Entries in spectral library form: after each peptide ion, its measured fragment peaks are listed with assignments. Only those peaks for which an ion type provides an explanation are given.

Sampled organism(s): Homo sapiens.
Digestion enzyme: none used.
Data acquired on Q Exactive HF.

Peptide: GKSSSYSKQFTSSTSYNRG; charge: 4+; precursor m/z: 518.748
186.124 30 b2
346.181 45 y3
447.225 11 b5
477.241 10 b9++
509.251 81 y4
550.773 12 b10++
592.283 14 b6-H2O
596.278 100 y5
601.286 11 b11++
610.288 14 b6
644.813 13 b12++
697.317 40 b7
Conf.: confident, 99%